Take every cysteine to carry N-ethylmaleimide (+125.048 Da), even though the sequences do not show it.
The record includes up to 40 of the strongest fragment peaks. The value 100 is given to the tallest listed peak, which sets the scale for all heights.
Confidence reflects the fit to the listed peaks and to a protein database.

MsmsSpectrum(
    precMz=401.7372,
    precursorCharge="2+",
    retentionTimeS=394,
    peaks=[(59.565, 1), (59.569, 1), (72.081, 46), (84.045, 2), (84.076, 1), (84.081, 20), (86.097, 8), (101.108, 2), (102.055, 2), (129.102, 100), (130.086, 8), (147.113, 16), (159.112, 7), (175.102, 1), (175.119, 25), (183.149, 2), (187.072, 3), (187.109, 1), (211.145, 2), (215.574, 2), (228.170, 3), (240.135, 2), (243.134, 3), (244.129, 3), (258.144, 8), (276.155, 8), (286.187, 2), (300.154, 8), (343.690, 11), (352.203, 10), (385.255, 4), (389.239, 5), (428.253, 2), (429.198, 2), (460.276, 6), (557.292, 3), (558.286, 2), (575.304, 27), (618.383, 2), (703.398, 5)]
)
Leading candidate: VKDALEK 99%
Elemental formula: C35H63N9O12
Calculated mass: 801.4596 Da
Backbone bonds with an ion: 6 of 6
Precursor neutral mass: 801.460 Da
What each peak is: 72.08 immonium V, 84.05 immonium E-H2O, 84.08 immonium K-NH3, 86.10 immonium L/I, 101.11 immonium K, 102.06 immonium E, 129.10 y1-H2O, 130.09 y1-NH3, 147.11 y1, 187.07 int(DA), 211.15 b2-NH3, 228.17 b2, 243.13 int(LE), 244.13 int(KD), 258.14 y2-H2O, 276.16 y2, 300.15 int(DAL), 343.69 y6-NH3++, 352.20 y6++, 389.24 y3, 428.25 int(KDAL), 429.20 int(DALE), 460.28 y4, 557.29 y5-H2O, 575.30 y5, 703.40 y6

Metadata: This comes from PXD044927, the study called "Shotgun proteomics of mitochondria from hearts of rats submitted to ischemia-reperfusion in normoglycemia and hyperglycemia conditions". Source organism: Rattus norvegicus. Study of how hyperglycemia affects heart sensitivity to ischemia-reperfusion. Isolated rat hearts were perfused ex vivo with normoglycemic or hyperglycemic Krebs-Henseleit buffer and submitted to ischemia-reperfusion, and cardiac mitochondria were analysed by label-free shotgun proteomics. Mitochondria isolated from perfused hearts; proteins briefly run into SDS-PAGE, single band excised, trypsin digested; label-free LC-MS/MS on Q Exactive HF. The sample: material: cardiac mitochondria; treatment: ex vivo ischemia-reperfusion; medium: hyperglycemic Krebs-Henseleit buffer. Cleaved with trypsin. Mass spectrometer used: Q Exactive HF.